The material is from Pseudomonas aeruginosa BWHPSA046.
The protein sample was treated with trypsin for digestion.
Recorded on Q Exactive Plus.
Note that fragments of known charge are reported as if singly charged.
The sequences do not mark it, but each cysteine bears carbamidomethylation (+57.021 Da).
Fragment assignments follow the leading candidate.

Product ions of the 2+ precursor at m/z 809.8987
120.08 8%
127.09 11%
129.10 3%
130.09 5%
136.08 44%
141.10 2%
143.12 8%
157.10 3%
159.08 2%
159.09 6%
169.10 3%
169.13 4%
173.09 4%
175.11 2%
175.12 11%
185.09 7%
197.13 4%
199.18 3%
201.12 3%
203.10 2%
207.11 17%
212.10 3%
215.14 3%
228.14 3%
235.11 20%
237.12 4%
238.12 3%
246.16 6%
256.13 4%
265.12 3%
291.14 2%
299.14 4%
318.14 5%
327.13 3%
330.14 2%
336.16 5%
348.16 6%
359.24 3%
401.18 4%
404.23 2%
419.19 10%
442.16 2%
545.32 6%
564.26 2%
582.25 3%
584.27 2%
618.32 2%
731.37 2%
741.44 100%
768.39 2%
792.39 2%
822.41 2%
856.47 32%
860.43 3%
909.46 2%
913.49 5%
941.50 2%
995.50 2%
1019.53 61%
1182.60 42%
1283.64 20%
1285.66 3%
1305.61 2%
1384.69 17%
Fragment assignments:
- 175.12: y1 +R
- 246.16: y2 +A
- 359.24: y3 +L
- 545.32: y4 +W
- 741.44: y6 +PV
- 856.47: y7 +D
- 1019.53: y8 +Y
- 1182.60: y9 +Y
- 1283.64: y10 +T
- 1384.69: y11 +T
- 235.11: b2 +YA
- 336.16: b3 +T
- 318.14: b3-H2O
- 419.19: b4-H2O
- 582.25: b5-H2O
- 207.11: a2
- 169.13: PV-CO internal
- 173.09: AT internal
- 175.11: TT-CO internal
- 185.09: TT-H2O internal
- 197.13: PV internal
- 203.10: TT internal
- 237.12: TY-CO internal
- 265.12: TY internal
- 299.14: YY-CO internal
- 327.13: YY internal
- 442.16: YYD internal
- 136.08: imm Y
- 159.09: imm W
Rank 1: YATTYYDPVWLAR
ID confidence: very high
Next best: none close
Modified residues: none
Formula: C78H107N17O21
Monoisotopic mass: 1617.7827 Da
Explained intensity: 80%
Neutral mass: 1617.783 Da